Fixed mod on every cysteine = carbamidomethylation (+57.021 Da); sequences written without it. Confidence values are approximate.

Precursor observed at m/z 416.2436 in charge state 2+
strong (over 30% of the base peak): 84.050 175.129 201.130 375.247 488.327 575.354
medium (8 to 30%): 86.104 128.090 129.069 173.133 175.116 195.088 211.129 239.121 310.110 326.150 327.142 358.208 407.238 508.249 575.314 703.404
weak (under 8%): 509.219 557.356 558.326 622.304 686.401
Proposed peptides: {"QQSLSIR": "secure"}
Mods: none
Theoretical neutral mass: 830.4610 Da
Mass error: +14.0 ppm
Backbone bonds with an ion: 4 of 6
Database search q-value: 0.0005
Protein: Small ribosomal subunit protein uS7 (rpsG, P66609)
Protein positions: 95-101
Neutral mass: 830.473 Da
Stretches of unproven order: L4-I6
What each peak is:
ion	m/z
y1	175.116
b3-H2O	326.150
y3-NH3	358.208
prec-H2O^2	407.238
y4	488.327
y5-NH3	558.326
y5	575.354
y6	703.404

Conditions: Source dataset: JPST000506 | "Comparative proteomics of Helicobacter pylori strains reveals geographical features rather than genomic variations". Recorded for this sample: organism: Helicobacter pylori. For digestion, trypsin was used.